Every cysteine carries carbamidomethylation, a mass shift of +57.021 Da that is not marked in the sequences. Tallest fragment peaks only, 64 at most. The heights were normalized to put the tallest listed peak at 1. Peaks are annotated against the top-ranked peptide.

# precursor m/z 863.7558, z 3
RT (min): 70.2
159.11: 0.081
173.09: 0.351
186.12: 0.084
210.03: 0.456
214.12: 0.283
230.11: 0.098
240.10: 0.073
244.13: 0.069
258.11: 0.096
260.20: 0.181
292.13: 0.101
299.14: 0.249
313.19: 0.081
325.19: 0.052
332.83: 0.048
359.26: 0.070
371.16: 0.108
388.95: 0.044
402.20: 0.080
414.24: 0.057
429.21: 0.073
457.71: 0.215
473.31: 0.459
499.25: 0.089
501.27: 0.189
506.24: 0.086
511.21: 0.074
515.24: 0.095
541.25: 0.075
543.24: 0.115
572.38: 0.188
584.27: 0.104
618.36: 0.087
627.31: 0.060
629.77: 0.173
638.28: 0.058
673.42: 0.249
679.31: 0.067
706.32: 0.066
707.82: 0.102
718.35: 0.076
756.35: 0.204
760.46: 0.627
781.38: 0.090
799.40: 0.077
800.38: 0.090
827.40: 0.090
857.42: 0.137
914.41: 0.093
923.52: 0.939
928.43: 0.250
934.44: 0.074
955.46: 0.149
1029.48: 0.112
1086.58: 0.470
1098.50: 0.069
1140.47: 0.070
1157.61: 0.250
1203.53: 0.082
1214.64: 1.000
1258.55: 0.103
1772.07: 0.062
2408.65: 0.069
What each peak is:
- y2 +IK, 260.20
- y3 +V, 359.26
- y4 +N, 473.31
- y5 +V, 572.38
- y6 +T, 673.42
- y7 +S, 760.46
- y8 +Y, 923.52
- y9 +Y, 1086.58
- y10 +A, 1157.61
- y11 +G, 1214.64
- b2 +TA, 173.09
- b3 +G, 230.11
- b6 +PTD, 543.24
- b8 +KQ, 799.40
- b9 +E, 928.43
- b10 +T, 1029.48
- b10 2+, 515.24
- b8-H2O, 781.38
- b10-H2O 2+, 506.24
- b12-H2O, 1258.55
- b12-H2O 2+, 629.77
- b13-H2O 2+, 679.31
- b14-H2O 2+, 707.82
- int. VN-CO, 186.12
- int. VN, 214.12
- int. QE-H2O, 240.10
- int. DK, 244.13
- int. QE, 258.11
- int. GAY, 292.13
- int. VNV, 313.19
- int. GPTD, 371.16
- int. STVN, 402.20
- int. TVNV, 414.24
Matches:
#1 TAGPTDKQETCSVGAYYSTVNVIK [0.99]
Elemental formula: C111H177N29O40S
Precursor mass error: +1.1 ppm
Cleavages seen: 16 of 23
Protein match: ferroxidase (cp, A0A1S3KL83)
Protein positions: 918-941
Species: Salmo salar
Neutral mass: 2588.246 Da
Order not shown by the fragments: T1-A2, P4-D6, K7-Q8, C11-V13, I23-K24

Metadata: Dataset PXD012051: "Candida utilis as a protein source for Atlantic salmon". The sample was obtained from Salmo salar. Sample conditions: material: blood plasma. The peptides result from digestion with trypsin. Analysis was carried out on Q Exactive.